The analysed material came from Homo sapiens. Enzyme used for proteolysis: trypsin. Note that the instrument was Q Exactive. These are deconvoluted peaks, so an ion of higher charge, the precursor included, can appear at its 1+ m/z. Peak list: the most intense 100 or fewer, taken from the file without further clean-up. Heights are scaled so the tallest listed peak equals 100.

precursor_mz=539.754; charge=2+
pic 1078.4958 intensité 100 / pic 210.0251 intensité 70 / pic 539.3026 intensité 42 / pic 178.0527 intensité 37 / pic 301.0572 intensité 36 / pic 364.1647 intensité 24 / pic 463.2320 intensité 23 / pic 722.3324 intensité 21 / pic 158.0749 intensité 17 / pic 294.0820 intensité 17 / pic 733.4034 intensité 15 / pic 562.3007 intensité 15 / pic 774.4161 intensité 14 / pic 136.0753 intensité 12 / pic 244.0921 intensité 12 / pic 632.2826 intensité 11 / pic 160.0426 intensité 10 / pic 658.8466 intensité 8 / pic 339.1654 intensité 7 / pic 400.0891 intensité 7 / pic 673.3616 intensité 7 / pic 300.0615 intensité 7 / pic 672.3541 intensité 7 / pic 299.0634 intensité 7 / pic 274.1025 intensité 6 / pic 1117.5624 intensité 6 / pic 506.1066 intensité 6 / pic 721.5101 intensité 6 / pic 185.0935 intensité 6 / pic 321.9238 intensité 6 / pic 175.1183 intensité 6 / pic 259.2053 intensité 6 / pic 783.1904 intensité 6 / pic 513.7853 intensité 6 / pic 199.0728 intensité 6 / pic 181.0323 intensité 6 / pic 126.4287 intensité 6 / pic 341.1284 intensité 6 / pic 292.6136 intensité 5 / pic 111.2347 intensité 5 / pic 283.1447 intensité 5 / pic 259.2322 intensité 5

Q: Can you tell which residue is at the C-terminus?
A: Lysine [K].

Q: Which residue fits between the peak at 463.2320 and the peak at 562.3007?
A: The gap equals 99.0687 and corresponds to valine (V), which has a residue mass of 99.0684.

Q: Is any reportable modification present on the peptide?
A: Yes - carbamidomethylation on C4 and carbamidomethylation on C7.

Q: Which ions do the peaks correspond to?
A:
364.1647 → y3 +C(+57.02)GK
463.2320 → y4 +V
562.3007 → y5 +V
722.3324 → y6 +C(+57.02)
244.0921 → b2 +EN
339.1654 → b3-18
1078.4958 → precursor

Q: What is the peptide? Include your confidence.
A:
* ENLC(+57.02)VVC(+57.02)GK | 99%